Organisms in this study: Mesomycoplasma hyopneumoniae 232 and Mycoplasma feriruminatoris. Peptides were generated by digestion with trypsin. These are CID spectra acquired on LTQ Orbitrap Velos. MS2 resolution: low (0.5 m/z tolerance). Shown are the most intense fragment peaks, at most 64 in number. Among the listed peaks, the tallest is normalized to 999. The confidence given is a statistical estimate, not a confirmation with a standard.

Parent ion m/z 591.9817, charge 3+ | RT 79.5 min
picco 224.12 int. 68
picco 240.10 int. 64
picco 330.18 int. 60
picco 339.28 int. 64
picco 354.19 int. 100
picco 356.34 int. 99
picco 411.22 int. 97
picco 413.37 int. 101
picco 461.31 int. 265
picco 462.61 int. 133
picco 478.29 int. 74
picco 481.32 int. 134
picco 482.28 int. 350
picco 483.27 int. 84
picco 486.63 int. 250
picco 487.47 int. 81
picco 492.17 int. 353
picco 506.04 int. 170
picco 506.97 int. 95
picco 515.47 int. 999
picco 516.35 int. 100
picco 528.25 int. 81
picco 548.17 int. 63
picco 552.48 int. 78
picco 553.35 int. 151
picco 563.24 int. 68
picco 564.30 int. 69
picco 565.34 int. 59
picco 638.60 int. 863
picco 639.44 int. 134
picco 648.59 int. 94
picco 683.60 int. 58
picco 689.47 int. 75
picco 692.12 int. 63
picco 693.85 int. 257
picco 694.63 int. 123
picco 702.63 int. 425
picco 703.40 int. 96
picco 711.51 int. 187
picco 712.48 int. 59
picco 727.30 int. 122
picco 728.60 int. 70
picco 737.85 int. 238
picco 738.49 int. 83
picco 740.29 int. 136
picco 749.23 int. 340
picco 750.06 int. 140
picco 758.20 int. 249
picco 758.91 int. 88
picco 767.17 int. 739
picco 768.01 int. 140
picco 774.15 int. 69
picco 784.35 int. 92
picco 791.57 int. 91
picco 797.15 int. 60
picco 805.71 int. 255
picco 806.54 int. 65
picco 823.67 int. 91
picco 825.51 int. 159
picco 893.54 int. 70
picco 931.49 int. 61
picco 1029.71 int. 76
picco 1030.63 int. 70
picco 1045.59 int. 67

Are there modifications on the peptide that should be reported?
No, nothing to report.

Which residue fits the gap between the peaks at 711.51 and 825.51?
Gap 114.00: asparagine (N), residue mass 114.04.

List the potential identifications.
QLEQVFGFNHLSNLK
How sure: 99%

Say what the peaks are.
b2-H2O 224.12, b3-NH3 354.19, y3-H2O or y6++ 356.34, y7++ 413.37, y4 461.31, b4-H2O 481.32, b4-NH3 482.28, b4-NH3 M+1 483.27, y9++ 515.47, y11++ 638.60, b11-H2O++ 648.59, y12++ 702.63, y6 711.51, y6 M+1 712.48, b13++ or y13-H2O++ 758.20, y13++ 767.17, y14++ 823.67, y7 825.51, b8-H2O 931.49, y9 1029.71, b9-H2O 1045.59

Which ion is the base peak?
The m/z 515.47 peak is y9++, meaning the last 9 residues (GFNHLSNLK), charge 2+.